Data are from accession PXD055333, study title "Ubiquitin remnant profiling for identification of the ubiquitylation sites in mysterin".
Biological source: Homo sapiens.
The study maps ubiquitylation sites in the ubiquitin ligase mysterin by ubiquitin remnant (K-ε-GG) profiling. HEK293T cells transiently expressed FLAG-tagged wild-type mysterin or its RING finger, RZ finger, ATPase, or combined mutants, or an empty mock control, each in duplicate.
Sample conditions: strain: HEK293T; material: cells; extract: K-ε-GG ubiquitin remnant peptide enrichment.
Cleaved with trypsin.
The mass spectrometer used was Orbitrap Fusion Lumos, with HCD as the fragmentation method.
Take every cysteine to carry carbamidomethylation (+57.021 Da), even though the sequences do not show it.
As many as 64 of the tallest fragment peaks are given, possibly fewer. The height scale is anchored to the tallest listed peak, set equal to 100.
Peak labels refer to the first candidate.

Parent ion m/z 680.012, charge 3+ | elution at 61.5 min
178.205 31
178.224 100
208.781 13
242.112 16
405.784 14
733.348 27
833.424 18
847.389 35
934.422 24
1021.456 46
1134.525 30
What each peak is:
733.35 y6
847.39 y7 +N
934.42 y8 +S
1021.46 y9 +S
242.11 b3-H2O
Assignment: ASTLAK(+114.04)FALSSNSQDEVR - 0.90
Mods: a diglycine remnant of ubiquitin on K6; Explained intensity: 42%; From protein: 3-hydroxy-3-methylglutaryl-coenzyme A reductase (HMGCR, P04035); Species: Homo sapiens; Measured neutral mass: 2037.014 Da